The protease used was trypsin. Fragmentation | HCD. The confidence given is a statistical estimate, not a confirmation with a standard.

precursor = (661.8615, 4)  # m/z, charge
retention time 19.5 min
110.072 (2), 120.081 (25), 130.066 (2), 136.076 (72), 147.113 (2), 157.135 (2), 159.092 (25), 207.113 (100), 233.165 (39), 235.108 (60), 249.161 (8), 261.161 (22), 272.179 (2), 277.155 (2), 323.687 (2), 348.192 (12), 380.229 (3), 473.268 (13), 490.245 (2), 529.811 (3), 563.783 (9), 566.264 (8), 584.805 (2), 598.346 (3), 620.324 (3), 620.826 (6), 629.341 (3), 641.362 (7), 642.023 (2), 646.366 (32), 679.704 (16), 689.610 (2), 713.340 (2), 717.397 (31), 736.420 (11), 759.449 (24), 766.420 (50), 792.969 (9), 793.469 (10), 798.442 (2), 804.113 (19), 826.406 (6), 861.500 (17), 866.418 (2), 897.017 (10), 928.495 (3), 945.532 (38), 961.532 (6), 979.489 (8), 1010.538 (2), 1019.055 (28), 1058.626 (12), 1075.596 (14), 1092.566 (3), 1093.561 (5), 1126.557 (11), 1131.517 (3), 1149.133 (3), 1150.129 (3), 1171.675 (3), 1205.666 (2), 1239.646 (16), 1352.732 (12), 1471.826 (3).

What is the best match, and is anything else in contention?
AYIFIDEAHITQALIWLSQRQK
Probability: 0.99
Close rivals: none found

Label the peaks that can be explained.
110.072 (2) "H immonium", 120.081 (25) "F immonium", 130.066 (2) "?", 136.076 (72) "Y immonium", 147.113 (2) "y1", 157.135 (2) "?", 159.092 (25) "W immonium", 207.113 (100) "a2", 233.165 (39) "internal IF-CO", 235.108 (60) "b2", 249.161 (8) "internal YI-CO", 261.161 (22) "internal IF", 272.179 (2) "?", 277.155 (2) "internal YI", 323.687 (2) "y5(2+)", 348.192 (12) "b3", 380.229 (3) "y6(2+)", 473.268 (13) "y7(2+)", 490.245 (2) "?", 529.811 (3) "y8(2+)", 563.783 (9) "?", 566.264 (8) "?", 584.805 (2) "?", 598.346 (3) "y15(3+)", 620.324 (3) "?", 620.826 (6) "?", 629.341 (3) "y5-NH3", 641.362 (7) "y16(3+)", 642.023 (2) "?", 646.366 (32) "y5", 679.704 (16) "y17(3+)", 689.610 (2) "?", 713.340 (2) "?", 717.397 (31) "y18(3+)", 736.420 (11) "y12(2+)", 759.449 (24) "y6", 766.420 (50) "y19(3+)", 792.969 (9) "y13(2+)", 793.469 (10) "y13(2+) iso1", 798.442 (2) "?", 804.113 (19) "y20(3+)", 826.406 (6) "?", 861.500 (17) "y14(2+)", 866.418 (2) "?", 897.017 (10) "y15(2+)", 928.495 (3) "y7-NH3", 945.532 (38) "y7", 961.532 (6) "y16(2+)", 979.489 (8) "?", 1010.538 (2) "y17-NH3(2+)", 1019.055 (28) "y17(2+)", 1058.626 (12) "y8", 1075.596 (14) "y18(2+)", 1092.566 (3) "?", 1093.561 (5) "?", 1126.557 (11) "?", 1131.517 (3) "?", 1149.133 (3) "y19(2+)", 1150.129 (3) "?", 1171.675 (3) "?", 1205.666 (2) "y20(2+)", 1239.646 (16) "?", 1352.732 (12) "?", 1471.826 (3) "y12".

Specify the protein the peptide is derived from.
Alpha-2-macroglobulin (A2M, P01023), residues 1054 to 1075.

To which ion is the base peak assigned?
The annotation at m/z 207.113 is a2, which stands for the first 2 residues (AY), charge 1+, minus CO.

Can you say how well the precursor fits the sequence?
From the calculated m/z, 661.8616, an error of -0.2 ppm follows.

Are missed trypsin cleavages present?
No cut occurred after R20, so the count is 1.